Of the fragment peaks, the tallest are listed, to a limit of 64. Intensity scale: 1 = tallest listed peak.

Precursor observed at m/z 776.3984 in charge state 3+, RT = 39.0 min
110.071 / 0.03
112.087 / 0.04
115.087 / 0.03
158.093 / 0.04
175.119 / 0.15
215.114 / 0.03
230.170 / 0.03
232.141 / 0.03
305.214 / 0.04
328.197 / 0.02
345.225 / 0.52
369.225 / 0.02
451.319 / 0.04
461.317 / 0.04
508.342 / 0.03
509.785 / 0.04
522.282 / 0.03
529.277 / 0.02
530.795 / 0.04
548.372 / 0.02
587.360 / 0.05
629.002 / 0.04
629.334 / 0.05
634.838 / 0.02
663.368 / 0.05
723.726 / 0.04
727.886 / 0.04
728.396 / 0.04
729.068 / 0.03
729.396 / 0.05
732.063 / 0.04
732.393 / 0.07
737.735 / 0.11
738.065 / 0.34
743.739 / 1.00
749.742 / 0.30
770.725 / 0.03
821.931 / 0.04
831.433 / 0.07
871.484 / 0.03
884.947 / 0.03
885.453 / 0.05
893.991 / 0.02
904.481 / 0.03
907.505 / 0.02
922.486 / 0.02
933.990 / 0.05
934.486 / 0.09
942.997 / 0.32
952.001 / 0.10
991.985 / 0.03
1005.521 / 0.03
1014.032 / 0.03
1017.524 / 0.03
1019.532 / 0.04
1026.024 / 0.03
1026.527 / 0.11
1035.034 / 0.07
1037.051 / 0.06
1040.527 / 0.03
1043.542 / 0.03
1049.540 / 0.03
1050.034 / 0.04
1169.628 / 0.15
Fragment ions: 112.09 imm. R-NH3; 158.09 y1-NH3; 175.12 y1; 215.11 y2-NH3; 232.14 y2; 305.21 cleaved tag; 328.20 y3-NH3; 345.23 y3; 461.32 b1; 530.80 b7-H3PO4^2; 587.36 b3-H3PO4; 663.37 y12^2; 727.89 y13^2; 743.74 precursor-H3PO4^3; 770.73 precursor-NH3^3; 821.93 y15^2; 831.43 y8; 904.48 b6-H3PO4; 943.00 b15-H3PO4^2; 991.99 b15^2; 1169.63 y11
Candidate: (tmtpro)-RGS(ph)STERPQLGSQVDLGR
Confidence: probable, 90%
Other contenders: (tmtpro)-RGSS(ph)TERPQLGSQVDLGR, outside chance, 5%
Same sequence; the site is what is uncertain.
Modifications: a TMTpro tag on the N-terminus and phosphorylation on S3; Chemical formula: C86[13C]7H161N30[15N]2O35P; Theoretical neutral mass: 2326.1715 Da; Precursor mass error: +0.8 ppm; Share of listed intensity explained: 54%; Backbone bonds with an ion: 9 of 17

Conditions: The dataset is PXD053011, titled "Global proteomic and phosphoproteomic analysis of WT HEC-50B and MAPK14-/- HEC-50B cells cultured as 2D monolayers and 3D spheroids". The sample derives from Homo sapiens. Sample conditions: strain: HEC-50B; material: cells; time: 12 days culture; extract: phosphopeptides (Fe-NTA enrichment); mixed conditions: wild type and MAPK14 knockout, 2D monolayer and 3D spheroid; fraction: 4. Digestion enzyme: trypsin. Mass spectrometer: Orbitrap Exploris 480. Fragmentation method: HCD.